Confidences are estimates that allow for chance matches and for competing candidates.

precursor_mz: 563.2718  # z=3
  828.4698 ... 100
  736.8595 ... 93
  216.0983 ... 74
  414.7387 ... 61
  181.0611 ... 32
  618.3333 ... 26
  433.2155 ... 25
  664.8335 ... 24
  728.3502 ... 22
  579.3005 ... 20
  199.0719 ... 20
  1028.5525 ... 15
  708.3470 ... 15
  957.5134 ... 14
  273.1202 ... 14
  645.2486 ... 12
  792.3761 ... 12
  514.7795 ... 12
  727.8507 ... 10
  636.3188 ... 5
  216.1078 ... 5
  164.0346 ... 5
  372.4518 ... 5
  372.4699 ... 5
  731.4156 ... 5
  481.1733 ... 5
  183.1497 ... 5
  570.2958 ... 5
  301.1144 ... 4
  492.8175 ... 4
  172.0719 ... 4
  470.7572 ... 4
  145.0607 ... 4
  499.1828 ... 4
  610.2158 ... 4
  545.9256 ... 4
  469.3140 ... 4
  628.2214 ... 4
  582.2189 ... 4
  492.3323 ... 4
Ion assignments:
ion	m/z
y4	433.2155
y6 +GK	618.3333
y7 +L	731.4156
y8 +P	828.4698
y8(2+)	414.7387
y9 +E	957.5134
y10 +A	1028.5525
y10(2+)	514.7795
y11(2+) +E	579.3005
y12(2+) +N	636.3188
y13(2+) +G	664.8335
y14(2+) +S	708.3470
y15(2+) +G	736.8595
b2 +SQ	216.0983
b3 +G	273.1202
y11-18(2+)	570.2958
y15-18(2+)	727.8507
y15-17(2+)	728.3502
y16-17(2+)	792.3761
b2-17	199.0719
int GS	145.0607
int GN	172.0719
int GNE	301.1144
Peptide matches:
- SQGSGNEAEPLGKGNSR 0.99
Mods: none | Molecular formula: C66H110N24O28 | Matched intensity: 84% | Bond coverage: 11 of 16 | From protein: SPATS2-like protein (SPATS2L, Q9NUQ6) | Protein positions: 452-468 | Neutral mass: 1686.794 Da | Stretches of unproven order: S1-Q2, G12-K13, G14-R17

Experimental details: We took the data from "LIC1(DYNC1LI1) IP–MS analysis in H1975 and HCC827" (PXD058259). The sample was prepared from Homo sapiens. Sample details: strain: NCI-H1975; material: cell lysate immunoprecipitate; extract: anti-V5 immunoprecipitation, in-gel digest. Cleaved with trypsin. Precursors were fragmented using HCD.